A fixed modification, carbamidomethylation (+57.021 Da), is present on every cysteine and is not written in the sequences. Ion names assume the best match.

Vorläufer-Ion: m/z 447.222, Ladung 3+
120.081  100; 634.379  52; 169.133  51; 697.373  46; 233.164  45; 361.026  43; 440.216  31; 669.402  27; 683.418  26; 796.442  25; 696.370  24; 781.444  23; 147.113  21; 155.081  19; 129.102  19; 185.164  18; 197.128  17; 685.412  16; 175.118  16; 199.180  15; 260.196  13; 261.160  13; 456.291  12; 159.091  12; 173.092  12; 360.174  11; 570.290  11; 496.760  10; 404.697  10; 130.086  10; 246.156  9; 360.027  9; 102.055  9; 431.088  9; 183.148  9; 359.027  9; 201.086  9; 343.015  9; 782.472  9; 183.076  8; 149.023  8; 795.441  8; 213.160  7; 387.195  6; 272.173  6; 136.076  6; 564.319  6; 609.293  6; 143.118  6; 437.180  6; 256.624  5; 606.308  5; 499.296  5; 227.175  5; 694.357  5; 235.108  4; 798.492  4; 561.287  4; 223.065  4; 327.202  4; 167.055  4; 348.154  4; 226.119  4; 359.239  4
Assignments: 102.055: a1; 120.081: immonium F; 173.092: a2; 175.118: y1; 183.076: b2-H2O; 201.086: b2; 246.156: y2; 256.624: y4 2+; 348.154: b3; 359.239: y3; 360.174: y6-H2O 2+; 404.697: y7 2+; 440.216: y8 2+; 496.760: y9 2+; 561.287: y10-H2O 2+; 570.290: y10 2+; 609.293: y5
Call: EAFLAAQPELAR plus an aluminium ion in place of three protons (+23.958 Da), site not determined - 90%

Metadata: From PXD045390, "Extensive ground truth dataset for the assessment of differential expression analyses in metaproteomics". Enzyme: trypsin. Peptides were fragmented with HCD and the spectra were recorded on Orbitrap Exploris 480.